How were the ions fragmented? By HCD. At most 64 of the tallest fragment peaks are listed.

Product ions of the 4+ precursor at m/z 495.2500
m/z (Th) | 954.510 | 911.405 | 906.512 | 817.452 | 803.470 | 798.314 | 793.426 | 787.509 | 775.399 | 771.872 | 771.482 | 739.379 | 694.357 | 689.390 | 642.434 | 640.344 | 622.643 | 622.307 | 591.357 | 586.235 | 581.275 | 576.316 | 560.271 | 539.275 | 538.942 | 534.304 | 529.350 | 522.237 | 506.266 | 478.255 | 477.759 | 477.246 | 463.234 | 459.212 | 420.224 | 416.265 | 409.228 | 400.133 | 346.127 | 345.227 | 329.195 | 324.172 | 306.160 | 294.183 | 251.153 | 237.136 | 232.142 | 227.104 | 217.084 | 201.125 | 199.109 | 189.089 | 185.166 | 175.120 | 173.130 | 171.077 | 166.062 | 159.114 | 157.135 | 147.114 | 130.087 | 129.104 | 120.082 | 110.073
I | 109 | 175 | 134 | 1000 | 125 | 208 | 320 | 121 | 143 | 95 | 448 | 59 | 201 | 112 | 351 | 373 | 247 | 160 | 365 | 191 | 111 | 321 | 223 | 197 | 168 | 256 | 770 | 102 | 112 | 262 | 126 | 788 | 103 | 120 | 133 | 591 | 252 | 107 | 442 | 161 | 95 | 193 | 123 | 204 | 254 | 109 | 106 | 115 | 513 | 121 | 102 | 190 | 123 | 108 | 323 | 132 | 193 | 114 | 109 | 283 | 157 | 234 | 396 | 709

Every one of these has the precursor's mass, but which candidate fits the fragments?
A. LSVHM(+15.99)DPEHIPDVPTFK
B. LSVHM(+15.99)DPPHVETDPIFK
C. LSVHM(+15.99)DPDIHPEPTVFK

Option C, LSVHM(+15.99)DPDIHPEPTVFK.

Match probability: 0.90
Fragment matches: 817.452 = y7, 477.246 = int(IHPE), 110.073 = imm(H), 120.082 = imm(F), 640.344 = y11²⁺, 591.357 = y5, 173.130 = a2, 147.114 = y1, 534.304 = y9²⁺, 409.228 = y7²⁺, 622.643 = y16³⁺ M+1, 129.104 = y1-H2O, 560.271 = y14³⁺, 294.183 = y2, 324.172 = int(SVH), 911.405 = b8, 622.307 = y16³⁺, 130.087 = y1-NH3, 477.759 = y8²⁺, 306.160 = int(SVH-H2O), 201.125 = b2, 581.275 = b10²⁺, 954.510 = y8, 400.133 = int(HM(+15.99)D), 463.234 = int(PDIH)